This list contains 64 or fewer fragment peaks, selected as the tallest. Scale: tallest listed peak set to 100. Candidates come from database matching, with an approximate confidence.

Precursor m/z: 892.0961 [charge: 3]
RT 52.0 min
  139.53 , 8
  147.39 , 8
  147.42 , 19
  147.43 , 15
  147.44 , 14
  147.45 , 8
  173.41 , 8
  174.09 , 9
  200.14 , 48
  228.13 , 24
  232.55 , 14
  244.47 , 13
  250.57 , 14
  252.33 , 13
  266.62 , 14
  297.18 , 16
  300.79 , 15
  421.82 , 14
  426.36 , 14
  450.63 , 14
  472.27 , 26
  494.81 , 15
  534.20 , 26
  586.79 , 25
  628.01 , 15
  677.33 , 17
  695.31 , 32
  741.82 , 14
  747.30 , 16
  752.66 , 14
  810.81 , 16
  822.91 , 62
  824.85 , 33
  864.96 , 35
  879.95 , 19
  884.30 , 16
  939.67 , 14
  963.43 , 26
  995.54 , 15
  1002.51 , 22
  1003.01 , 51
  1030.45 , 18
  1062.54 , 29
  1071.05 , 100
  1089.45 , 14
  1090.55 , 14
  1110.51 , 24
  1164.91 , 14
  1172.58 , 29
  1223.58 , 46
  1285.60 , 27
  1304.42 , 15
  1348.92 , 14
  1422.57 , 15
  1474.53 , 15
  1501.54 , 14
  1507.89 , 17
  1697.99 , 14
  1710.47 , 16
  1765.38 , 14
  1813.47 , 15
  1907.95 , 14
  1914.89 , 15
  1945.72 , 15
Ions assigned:
1071.05  y20++
822.91  y15++
1223.58  y10+
1062.54  y20-NH3++
963.43  y8+
534.20  b5+
1110.51  y9+
1030.45  b10+
Proposed peptide: ASSC[Carbamidomethyl]QPASQLPGGPIIFGFMETNHK
Posterior probability: 60%
Observed mass: 2673.266 Da

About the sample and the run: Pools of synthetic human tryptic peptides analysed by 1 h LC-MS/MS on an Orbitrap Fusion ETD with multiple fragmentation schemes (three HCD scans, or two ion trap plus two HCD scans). Recorded for this sample: run type: standard. Tandem mass spectra were obtained by HCD. Origin: chemical peptide synthesis.